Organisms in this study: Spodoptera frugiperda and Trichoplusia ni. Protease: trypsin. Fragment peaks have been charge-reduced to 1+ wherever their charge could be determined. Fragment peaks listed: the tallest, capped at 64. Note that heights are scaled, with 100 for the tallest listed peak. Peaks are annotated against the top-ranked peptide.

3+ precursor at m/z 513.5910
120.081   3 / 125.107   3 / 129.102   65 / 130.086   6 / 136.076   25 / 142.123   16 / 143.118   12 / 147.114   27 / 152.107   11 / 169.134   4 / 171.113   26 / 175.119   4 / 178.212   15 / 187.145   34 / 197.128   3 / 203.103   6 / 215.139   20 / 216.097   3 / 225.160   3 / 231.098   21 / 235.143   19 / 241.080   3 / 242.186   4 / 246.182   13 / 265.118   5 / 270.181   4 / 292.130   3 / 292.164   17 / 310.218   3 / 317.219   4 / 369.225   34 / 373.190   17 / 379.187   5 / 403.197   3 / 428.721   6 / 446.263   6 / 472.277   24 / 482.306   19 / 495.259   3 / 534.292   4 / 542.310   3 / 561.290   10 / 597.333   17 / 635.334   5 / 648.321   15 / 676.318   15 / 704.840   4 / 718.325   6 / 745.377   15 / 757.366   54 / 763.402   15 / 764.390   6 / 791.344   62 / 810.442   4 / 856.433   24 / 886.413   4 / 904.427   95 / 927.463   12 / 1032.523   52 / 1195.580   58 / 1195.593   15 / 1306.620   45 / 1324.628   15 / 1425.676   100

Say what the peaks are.
129.102 y1-H2O, 130.086 y1-NH3, 136.076 imm Y, 143.118 internal AV-CO, 147.114 y1, 171.113 internal AV, 187.145 a2, 197.128 b2-H2O, 203.103 internal TE-CO, 215.139 b2, 231.098 internal TE, 242.186 internal KI, 246.182 y2, 292.164 internal YK, 317.219 y3, 446.263 y4, 534.292 internal EYKI, 561.290 y5, 676.318 y6, 791.344 y7, 886.413 y8-H2O, 904.427 y8, 1032.523 y9, 1195.580 y10, 1306.620 y11-H2O, 1324.628 y11, 1425.676 y12

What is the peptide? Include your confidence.
LTEYKIDDDEAVK (99%)

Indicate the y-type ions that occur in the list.
y1, y2, y3, y4, y5, y6, y7, y8, y9, y10, y11 and y12.